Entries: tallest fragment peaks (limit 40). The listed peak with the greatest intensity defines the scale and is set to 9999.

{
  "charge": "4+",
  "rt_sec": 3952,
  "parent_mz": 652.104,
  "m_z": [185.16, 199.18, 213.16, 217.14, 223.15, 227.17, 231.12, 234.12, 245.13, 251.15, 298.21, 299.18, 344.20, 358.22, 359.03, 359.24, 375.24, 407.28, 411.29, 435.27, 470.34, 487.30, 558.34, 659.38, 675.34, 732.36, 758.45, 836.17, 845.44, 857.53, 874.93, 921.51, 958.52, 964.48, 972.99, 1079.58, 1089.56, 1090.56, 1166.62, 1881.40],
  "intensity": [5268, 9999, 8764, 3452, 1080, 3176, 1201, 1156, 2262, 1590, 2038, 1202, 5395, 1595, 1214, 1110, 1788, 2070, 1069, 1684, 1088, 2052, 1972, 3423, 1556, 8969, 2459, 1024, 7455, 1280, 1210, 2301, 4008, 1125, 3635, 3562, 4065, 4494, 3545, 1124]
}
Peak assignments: y3 359.24, y4 487.30, y5 558.34, y6 659.38, y7 758.45, y8 921.51, y10 1079.58, y11 1166.62, y17(2+) 874.93, y19(2+) 972.99, b2 227.17, b3 298.21, b4 411.29, y19-17(2+) 964.48, y21-17(2+) 1089.56, a2 199.18, internal-ALLH 435.27
Peptide call: IIALLHPVSAEASHSSAYVTAQAIR, high
Chemical formula: C116H189N33O35
Calculated monoisotopic mass: 2604.4024 Da
Matched intensity: 41%
Bond coverage: 13 of 24
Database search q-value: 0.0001
Species: Nitrospira moscoviensis
Probable second peptide in the scan: IVMLLGNADSIR (2+, m/z 651.36): b2 213.16, b3 344.20, y3 375.24, y6 675.34, y7 732.36

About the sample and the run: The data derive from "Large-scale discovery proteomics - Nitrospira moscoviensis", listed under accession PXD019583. Sample origin: Nitrospira moscoviensis. Sample conditions: run type: fraction series; strain: M-1; genome: NZ_CP011801.1; material: cells; medium: NOB mineral salts medium with nitrite; setting: membrane bioreactor, steady state; extract: soluble protein fraction, high pH reversed-phase fractionated; fraction: high pH fraction 7. The proteins were cleaved with trypsin. Which instrument? Q Exactive.